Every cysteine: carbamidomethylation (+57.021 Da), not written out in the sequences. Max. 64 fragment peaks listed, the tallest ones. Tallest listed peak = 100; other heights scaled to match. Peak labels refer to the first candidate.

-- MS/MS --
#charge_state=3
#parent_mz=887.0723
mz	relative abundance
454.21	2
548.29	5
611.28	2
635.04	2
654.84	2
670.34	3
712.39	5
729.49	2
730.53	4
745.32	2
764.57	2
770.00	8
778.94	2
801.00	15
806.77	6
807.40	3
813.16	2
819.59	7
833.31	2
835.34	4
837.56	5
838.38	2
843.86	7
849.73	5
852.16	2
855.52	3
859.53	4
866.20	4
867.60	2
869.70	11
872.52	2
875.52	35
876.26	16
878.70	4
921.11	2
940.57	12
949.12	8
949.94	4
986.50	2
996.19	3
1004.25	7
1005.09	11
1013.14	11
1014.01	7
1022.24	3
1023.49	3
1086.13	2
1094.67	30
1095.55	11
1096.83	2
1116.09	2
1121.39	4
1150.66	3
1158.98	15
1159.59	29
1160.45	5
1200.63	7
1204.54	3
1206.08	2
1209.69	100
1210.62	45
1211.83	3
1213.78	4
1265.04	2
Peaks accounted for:
b4-H2O	454.21
y5	548.29
y12++	611.28
y13++	654.84
y14++	712.39
b6-H2O	745.32
y15++	770.00
y8	835.34
y17-H2O++ or y17-NH3++	876.26
y18++	949.12
y19++	1013.14
y20++	1094.67
b9	1121.39
y21++	1158.98
y22++	1209.69
b22++	1213.78
Sequence: LQTEYQQMVDDSSEAVATDKGESK (0.99)
Modifications: none | Elemental formula: C109H175N29O46S | Theoretical neutral mass: 2658.1967 Da | Mass error: -0.6 ppm | Bond coverage: 12 of 23 | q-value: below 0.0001

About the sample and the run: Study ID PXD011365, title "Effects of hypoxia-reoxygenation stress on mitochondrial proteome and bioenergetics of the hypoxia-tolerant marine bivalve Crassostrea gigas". The sample originates from Magallana gigas. Recorded for this sample: material: gill mitochondria; extract: phosphoprotein-enriched mitochondrial proteins. Digest: trypsin. Fragment m/z values are accurate only to about 0.5.